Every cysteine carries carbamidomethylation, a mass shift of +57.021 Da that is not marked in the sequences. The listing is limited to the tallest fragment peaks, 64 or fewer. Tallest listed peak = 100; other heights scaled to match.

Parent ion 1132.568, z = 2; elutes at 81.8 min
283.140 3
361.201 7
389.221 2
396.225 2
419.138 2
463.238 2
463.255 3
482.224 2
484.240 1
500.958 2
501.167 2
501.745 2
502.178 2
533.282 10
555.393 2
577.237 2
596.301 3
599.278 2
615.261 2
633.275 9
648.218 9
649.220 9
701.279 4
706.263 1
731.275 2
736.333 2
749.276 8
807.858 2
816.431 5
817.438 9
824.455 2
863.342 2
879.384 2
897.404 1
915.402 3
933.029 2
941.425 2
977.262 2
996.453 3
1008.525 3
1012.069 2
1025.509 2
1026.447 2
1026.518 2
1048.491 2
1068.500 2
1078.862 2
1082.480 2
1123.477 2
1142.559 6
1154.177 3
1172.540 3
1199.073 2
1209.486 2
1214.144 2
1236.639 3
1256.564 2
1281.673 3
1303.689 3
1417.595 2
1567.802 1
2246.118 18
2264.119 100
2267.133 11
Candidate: TLSESDPGQLLDNTLFATWR (90%)
Elemental formula: C100H154N26O34 | Theoretical neutral mass: 2263.1121 Da | Intensity explained: 46% | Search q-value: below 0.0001 | Order not shown by the fragments: T1-L2, S3-D6, P7-Q9, L11-D12, N13-F16, A17-T18, W19-R20
What each peak is:
283.140 3 none
361.201 7 y2
389.221 2 none
396.225 2 none
419.138 2 none
463.238 2 none
463.255 3 none
482.224 2 none
484.240 1 none
500.958 2 none
501.167 2 none
501.745 2 none
502.178 2 none
533.282 10 y4
555.393 2 none
577.237 2 none
596.301 3 none
599.278 2 none
615.261 2 b6-H2O
633.275 9 b6
648.218 9 none
649.220 9 none
701.279 4 none
706.263 1 none
731.275 2 none
736.333 2 none
749.276 8 none
807.858 2 none
816.431 5 y14^2
817.438 9 none
824.455 2 none
863.342 2 none
879.384 2 none
897.404 1 b9-H2O
915.402 3 b9
933.029 2 none
941.425 2 none
977.262 2 none
996.453 3 none
1008.525 3 y8
1012.069 2 none
1025.509 2 y18^2
1026.447 2 none
1026.518 2 none
1048.491 2 none
1068.500 2 none
1078.862 2 none
1082.480 2 none
1123.477 2 none
1142.559 6 none
1154.177 3 none
1172.540 3 none
1199.073 2 none
1209.486 2 none
1214.144 2 none
1236.639 3 y10
1256.564 2 none
1281.673 3 none
1303.689 3 none
1417.595 2 none
1567.802 1 none
2246.118 18 none
2264.119 100 parent
2267.133 11 none

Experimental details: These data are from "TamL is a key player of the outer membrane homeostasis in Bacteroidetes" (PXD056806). Material from Flavobacterium johnsoniae was analysed. Conditions of this sample: medium: CYE medium. enzyme=trypsin. The instrument in this experiment was timsTOF Pro.